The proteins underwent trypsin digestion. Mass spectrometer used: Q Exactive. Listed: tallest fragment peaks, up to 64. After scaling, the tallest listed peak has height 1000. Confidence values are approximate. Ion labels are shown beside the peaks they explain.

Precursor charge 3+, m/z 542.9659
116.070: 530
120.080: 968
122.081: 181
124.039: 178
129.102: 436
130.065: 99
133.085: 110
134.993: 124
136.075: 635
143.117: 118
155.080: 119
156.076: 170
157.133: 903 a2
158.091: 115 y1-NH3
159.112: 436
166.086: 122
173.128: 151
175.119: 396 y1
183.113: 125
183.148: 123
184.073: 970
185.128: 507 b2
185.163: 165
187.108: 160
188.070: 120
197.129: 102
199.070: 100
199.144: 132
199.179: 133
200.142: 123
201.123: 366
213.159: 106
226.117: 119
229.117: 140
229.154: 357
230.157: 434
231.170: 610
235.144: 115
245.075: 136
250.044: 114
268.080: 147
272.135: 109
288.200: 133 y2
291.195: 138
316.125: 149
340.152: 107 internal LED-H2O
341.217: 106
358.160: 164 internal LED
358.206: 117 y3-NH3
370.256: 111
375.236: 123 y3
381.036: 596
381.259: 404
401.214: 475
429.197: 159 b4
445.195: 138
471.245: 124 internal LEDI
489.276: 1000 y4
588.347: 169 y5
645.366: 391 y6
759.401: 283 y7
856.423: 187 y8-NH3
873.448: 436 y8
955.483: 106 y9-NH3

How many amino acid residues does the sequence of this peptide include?
The peptide is 15 residues long.

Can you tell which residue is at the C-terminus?
R (arginine).

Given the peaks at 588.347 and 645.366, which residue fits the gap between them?
The step is 57.019; glycine (G) has residue mass 57.021 and matches it.

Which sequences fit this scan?
1. ALEDILVNNGVNSIR [0.99]

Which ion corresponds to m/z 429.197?
m/z 429.197 is assigned as b4, that is, the first 4 residues (ALED), charge 1+.

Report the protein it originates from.
Arabinogalactan endo-beta-1,4-galactanase A (galA, Q8X168), residues 47 to 61; the same sequence is also encoded elsewhere (other genes: 2).